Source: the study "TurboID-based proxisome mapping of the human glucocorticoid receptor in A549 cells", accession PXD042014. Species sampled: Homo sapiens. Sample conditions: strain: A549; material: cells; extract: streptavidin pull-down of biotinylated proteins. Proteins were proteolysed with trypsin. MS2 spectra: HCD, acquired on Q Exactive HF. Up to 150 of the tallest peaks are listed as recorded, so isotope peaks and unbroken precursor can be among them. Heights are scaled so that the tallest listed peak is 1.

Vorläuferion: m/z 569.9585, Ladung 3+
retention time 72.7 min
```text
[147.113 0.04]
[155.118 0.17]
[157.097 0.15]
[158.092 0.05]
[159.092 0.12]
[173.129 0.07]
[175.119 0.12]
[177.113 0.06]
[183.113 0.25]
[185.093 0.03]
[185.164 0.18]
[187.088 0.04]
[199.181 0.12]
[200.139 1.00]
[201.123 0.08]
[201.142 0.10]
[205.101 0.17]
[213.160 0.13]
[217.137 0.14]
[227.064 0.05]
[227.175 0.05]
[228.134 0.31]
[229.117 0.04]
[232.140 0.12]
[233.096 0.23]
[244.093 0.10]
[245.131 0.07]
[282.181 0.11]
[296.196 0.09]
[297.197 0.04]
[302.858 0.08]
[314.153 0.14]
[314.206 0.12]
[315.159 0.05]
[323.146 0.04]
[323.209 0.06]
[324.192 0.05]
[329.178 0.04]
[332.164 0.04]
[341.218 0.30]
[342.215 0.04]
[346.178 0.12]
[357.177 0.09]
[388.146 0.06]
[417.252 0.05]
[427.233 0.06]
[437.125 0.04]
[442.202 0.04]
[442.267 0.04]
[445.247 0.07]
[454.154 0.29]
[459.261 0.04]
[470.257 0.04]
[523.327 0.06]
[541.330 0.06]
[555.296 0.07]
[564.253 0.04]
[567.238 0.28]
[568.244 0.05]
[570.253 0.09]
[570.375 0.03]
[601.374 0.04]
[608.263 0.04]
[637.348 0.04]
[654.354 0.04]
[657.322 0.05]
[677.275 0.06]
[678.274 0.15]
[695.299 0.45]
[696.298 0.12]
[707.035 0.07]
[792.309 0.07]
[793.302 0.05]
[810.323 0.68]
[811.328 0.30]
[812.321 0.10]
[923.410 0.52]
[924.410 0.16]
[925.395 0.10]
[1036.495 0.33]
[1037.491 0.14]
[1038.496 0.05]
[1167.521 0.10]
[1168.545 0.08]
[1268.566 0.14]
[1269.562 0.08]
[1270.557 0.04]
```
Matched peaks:
175.119	y1 +R
232.140	y2 +G
454.154	y3 +C(cys)
567.238	y4 +L
695.299	y5 +Q
810.323	y6 +D
923.410	y7 +I
1036.495	y8 +L
1167.521	y9 +M
1268.566	y10 +T
228.134	b2 +NL
341.218	b3 +L
541.330	b5 +VT
158.092	y1-17
437.125	y3-17
678.274	y5-17
792.309	y6-18
793.302	y6-17
323.209	b3-18
324.192	b3-17
523.327	b5-18
654.354	b6-18
200.139	a2
173.129	internal-VT-28
183.113	internal-VT-18
185.164	internal-LV-28
199.181	internal-LL-28
201.123	internal-VT
205.101	internal-TM-28
213.160	internal-LV
217.137	internal-ML-28
227.175	internal-LL
229.117	internal-ID
233.096	internal-TM
244.093	internal-DQ
245.131	internal-ML
296.196	internal-LVT-18
314.153	internal-VTM-18
314.206	internal-LVT
332.164	internal-VTM
346.178	internal-TML
357.177	internal-IDQ
445.247	internal-LVTM
459.261	internal-TMLI
470.257	internal-LIDQ
201.142	a2 M+1
297.197	internal-LVT-18 M+1
315.159	internal-VTM-18 M+1
568.244	y4 M+1
696.298	y5 M+1
811.328	y6 M+1
924.410	y7 M+1
1037.491	y8 M+1
1038.496	y8 M+2
1269.562	y10 M+1
1270.557	y10 M+2
Putative IDs:
  NLLVTMLIDQLC(cys)GR (confidence 0.90)
Mods: cysteinylation on C12; Precursor error: +1.1 ppm; Backbone bonds with an ion: 12 of 13; Species: Homo sapiens; Neutral mass: 1706.854 Da